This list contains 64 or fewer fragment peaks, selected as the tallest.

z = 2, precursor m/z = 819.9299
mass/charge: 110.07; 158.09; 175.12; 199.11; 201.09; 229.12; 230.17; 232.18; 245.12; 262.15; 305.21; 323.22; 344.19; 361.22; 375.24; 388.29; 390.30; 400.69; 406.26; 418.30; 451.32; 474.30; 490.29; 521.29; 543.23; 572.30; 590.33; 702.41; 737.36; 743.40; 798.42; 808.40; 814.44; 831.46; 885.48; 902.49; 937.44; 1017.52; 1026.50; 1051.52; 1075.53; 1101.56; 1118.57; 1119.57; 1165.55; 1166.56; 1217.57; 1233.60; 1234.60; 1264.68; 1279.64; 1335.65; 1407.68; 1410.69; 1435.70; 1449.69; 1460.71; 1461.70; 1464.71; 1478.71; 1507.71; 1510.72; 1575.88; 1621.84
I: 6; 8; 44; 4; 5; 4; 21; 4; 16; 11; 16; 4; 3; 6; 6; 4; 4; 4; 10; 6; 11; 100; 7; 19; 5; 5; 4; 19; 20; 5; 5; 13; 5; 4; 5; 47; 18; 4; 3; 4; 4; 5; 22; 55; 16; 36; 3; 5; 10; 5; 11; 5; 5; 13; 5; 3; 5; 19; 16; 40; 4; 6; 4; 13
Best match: [TMTpro]-TDTDAELDLVSR
ID confidence: 0.99
Competing matches: -
Calculated mass: 1637.8433 Da; Precursor mass error: +1.2 ppm; Cleavages seen: 10 of 11; From protein: C-1-tetrahydrofolate synthase, cytoplasmic (Mthfd1, Q922D8); Order not fixed by the main ion series: L7-D8
Marked peaks: y1-17 158.09, y1 175.12, int. AE 201.09, int. LD 229.12, y2-17 245.12, y2 262.15, cleaved tag 305.21, y3-17 344.19, y3 361.22, b1 406.26, y4 474.30, b2 521.29, y5-17 572.30, y6 702.41, b4 737.36, b5 808.40, y7 831.46, y8 902.49, b6 937.44, y9 1017.52, y10 1118.57, b8 1165.55, y11 1233.60

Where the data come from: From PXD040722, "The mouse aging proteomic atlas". The biological source of the sample is Mus musculus. Sample conditions: strain: C57BL/6J; genotype: wild type; mixed in run: ages 6, 15, 24 and 30 months. The digestion used trypsin. The instrument was Orbitrap Fusion Lumos.